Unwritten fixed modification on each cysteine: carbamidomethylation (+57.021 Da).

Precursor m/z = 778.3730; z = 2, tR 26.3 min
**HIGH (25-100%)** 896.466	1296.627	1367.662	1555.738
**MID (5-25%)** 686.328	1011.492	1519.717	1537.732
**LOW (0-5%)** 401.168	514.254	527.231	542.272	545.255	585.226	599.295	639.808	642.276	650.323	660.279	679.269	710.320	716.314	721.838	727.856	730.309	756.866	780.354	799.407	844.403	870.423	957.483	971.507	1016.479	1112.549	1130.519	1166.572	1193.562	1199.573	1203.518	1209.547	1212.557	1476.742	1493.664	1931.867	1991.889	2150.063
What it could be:
1) TSAPSTDPISGGYFR, 0.99
Modifications: none | Precursor error: +0.0 ppm | Bonds covered: 11 of 14 | Order not fixed by the main ion series: G12-R15
Explained peaks:
m/z 401.17: internal PSTD
m/z 542.27: y4
m/z 545.26: b6
m/z 599.30: y5
m/z 639.81: y12-H2O^2+
m/z 642.28: b7-H2O
m/z 660.28: b7
m/z 686.33: y6
m/z 727.86: y14^2+
m/z 799.41: y7
m/z 870.42: b9
m/z 896.47: y8
m/z 1011.49: y9
m/z 1112.55: y10
m/z 1199.57: y11
m/z 1296.63: y12
m/z 1367.66: y13
m/z 1555.74: prec

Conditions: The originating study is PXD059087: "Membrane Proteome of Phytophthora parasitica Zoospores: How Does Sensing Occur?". Sample: Phytophthora nicotianae. Conditions of this sample: material: zoospore cell body membrane fraction; time: zoospore stage; medium: V8 liquid medium, then 2% water agar for 7 days, zoospores released in water; extract: membrane-enriched (Mem-PER), SDS-PAGE gel band in-gel tryptic digest. Protein cleavage by trypsin. Note that the instrument was timsTOF Pro.